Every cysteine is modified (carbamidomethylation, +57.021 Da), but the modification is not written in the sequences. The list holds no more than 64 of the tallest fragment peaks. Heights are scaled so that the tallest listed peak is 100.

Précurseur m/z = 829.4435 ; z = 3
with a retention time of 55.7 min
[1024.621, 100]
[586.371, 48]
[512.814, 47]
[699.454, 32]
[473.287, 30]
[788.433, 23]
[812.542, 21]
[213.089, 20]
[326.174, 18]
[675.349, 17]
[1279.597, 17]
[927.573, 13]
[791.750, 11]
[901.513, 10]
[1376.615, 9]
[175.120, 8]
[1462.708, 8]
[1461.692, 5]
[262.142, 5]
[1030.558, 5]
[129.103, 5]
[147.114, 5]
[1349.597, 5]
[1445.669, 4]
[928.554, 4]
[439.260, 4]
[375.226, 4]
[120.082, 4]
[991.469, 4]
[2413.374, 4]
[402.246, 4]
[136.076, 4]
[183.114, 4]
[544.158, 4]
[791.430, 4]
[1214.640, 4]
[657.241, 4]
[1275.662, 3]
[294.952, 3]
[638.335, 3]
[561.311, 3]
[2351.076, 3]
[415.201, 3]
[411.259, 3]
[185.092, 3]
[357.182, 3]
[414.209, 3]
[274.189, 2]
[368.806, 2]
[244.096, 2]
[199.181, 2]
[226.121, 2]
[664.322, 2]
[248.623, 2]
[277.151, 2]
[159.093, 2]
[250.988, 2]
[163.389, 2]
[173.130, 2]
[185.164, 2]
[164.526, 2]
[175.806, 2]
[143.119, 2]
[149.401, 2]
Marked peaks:
  159.093 immonium W
  175.120 y1+
  185.092 int PD-CO
  213.089 int PD
  274.189 y2+
  326.174 int PDL
  402.246 y3+
  439.260 int PDLL
  473.287 y4+
  512.814 y9++
  586.371 y5+
  699.454 y6+
  812.542 y7+
  927.573 y8+
  1024.621 y9+
  1445.669 b12-NH3+
  1462.708 b12+
Peptide: RSMWADDAKKLCPDLLLAQVR
P(correct): 0.90
Chemical formula: C108H180N32O31S2
Calculated mass: 2485.2934 Da
Precursor mass error: +6.1 ppm
Bond coverage: 9 of 20
Organism: Homo sapiens
Precursor neutral mass: 2485.309 Da
Residues the ladder does not order: R1-C12

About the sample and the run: The sample was taken from Homo sapiens. Note that fragmentation was by HCD.